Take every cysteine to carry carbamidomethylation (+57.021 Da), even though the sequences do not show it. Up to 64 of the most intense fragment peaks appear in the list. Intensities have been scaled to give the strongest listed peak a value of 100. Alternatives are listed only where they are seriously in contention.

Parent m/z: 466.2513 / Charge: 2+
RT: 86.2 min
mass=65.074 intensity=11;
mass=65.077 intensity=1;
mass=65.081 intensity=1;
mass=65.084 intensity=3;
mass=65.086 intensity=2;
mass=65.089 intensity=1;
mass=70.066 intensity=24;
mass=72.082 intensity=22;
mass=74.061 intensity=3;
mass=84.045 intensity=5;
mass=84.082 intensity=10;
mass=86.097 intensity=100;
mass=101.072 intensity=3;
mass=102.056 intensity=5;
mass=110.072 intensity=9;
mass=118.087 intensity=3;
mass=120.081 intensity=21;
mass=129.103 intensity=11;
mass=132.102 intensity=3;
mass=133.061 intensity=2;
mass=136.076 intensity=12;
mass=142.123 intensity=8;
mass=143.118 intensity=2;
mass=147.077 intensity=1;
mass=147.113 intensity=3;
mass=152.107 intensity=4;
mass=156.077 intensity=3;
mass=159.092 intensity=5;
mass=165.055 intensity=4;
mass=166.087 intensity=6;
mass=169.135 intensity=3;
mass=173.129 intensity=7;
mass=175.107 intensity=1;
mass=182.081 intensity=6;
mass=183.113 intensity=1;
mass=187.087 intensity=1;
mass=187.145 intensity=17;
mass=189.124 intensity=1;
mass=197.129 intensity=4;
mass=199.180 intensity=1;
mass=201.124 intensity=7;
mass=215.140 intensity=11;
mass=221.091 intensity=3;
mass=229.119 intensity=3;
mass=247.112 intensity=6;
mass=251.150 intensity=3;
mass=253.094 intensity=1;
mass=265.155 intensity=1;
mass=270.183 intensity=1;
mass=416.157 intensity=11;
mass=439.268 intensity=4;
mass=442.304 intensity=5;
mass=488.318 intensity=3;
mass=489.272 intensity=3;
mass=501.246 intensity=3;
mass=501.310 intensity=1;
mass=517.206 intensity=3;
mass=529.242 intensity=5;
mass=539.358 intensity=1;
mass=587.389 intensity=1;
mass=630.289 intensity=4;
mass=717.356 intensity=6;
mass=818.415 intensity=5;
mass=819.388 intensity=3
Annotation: 74.06 [T immonium] | 86.10 [L/I immonium] | 110.07 [H immonium] | 132.10 [y1] | 136.08 [Y immonium] | 187.15 [a2] | 189.12 [y2] | 197.13 [b2-H2O] | 215.14 [b2] | 251.15 [internal HI] | 253.09 [internal DH] | 416.16 [internal YDH] | 439.27 [y4] | 517.21 [internal TYDH] | 529.24 [internal YDHI] | 630.29 [b5] | 717.36 [y6] | 818.42 [y7]
Suggested sequence: LTYDHIGL (moderate)
Neutral mass: 930.488 Da

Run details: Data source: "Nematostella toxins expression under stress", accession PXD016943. Sample origin: Nematostella vectensis. Sample conditions: material: whole polyps (3 females pooled); strain: North Carolina population; treatment: control (20 °C, normal conditions). The digesting enzyme was trypsin. Instrument and fragmentation method: Q Exactive, HCD.